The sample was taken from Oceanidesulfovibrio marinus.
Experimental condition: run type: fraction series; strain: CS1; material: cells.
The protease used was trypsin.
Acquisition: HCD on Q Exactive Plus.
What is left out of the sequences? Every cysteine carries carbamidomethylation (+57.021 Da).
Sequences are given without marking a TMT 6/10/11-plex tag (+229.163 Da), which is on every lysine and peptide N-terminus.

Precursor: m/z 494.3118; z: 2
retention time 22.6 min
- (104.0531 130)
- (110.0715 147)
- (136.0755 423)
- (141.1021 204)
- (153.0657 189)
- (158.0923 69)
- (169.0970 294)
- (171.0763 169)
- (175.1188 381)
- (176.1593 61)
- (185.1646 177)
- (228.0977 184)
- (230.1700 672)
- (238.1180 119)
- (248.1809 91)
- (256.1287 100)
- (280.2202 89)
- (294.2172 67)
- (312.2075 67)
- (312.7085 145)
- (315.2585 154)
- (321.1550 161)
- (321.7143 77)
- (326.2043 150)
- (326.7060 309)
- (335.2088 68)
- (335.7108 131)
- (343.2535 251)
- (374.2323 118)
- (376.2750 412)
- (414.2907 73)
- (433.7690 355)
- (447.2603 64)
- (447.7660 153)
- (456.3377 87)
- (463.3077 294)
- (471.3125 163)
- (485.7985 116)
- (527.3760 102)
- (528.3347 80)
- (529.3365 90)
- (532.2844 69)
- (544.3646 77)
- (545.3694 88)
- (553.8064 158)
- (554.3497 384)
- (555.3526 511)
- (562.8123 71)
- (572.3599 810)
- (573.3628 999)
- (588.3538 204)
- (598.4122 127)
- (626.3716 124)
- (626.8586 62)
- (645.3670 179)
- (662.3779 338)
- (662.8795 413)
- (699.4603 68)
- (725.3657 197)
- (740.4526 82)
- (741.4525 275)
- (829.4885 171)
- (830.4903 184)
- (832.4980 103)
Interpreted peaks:
175.1188	y1
532.2844	y5
645.3670	y6
343.2535	b1
456.3377	b2
527.3760	b3
598.4122	b4
699.4603	b5
158.0923	y1-17
315.2585	a1
485.7985	precursor-17(2+)
230.1700	cleaved tag
Proposed peptide: LIAATNR
Posterior probability: 0.30
Alternatives: IIAATNR 0.30; ILAATNR 0.25
Leucine and isoleucine cannot be told apart here.